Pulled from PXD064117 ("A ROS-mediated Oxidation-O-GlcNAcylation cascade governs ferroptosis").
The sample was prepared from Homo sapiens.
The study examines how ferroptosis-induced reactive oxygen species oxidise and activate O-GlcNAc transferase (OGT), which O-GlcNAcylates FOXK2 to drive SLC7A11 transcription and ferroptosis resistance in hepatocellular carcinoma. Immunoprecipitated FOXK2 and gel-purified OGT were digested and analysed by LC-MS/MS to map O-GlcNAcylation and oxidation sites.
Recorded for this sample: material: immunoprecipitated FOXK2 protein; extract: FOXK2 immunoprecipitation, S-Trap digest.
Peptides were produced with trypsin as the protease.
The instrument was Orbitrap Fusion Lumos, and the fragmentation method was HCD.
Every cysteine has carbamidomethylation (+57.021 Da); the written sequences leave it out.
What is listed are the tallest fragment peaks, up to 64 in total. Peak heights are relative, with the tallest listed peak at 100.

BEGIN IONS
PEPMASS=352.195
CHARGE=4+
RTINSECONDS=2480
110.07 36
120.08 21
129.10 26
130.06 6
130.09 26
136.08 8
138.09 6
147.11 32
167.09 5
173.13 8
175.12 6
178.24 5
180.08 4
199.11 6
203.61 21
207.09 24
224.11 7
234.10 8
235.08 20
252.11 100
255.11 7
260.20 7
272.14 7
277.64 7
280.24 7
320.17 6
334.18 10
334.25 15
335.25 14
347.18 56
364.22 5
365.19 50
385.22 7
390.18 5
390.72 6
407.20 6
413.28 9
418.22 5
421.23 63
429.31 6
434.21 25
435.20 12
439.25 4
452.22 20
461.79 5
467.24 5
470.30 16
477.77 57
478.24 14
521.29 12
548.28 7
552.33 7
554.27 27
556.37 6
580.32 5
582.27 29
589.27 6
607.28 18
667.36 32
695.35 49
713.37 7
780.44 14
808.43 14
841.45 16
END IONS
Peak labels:
y(1): 147.11
y(2): 260.20
y(6): 841.45
y(6)^2: 421.23
y(7)^2: 477.77
y(8)^2: 521.29
b(2): 252.11
b(3): 365.19
b(4): 452.22
y(1)-H2O: 129.10
y(1)-NH3: 130.09
b(2)-H2O: 234.10
b(2)-NH3: 235.08
b(3)-H2O: 347.18
b(4)-H2O: 434.21
b(4)-NH3: 435.20
b(5)-NH3: 548.28
a(2): 224.11
internal N[+0.9840]R: 272.14
internal RY: 320.17
internal LN[+0.9840]R: 385.22
internal RYF: 467.24
internal RYFI: 580.32
internal N[+0.9840]RYF: 582.27
imm H: 110.07
imm F: 120.08
imm Y: 136.08
Top hit: HNLSLN[+0.9840]RYFIK
Reliability: fairly confident
Other possibilities: none close
PTMs: deamidation on N6
Elemental formula: C65H100N18O17
Theoretical neutral mass: 1404.7514 Da
Bonds covered: 6 of 10
Neutral mass: 1404.751 Da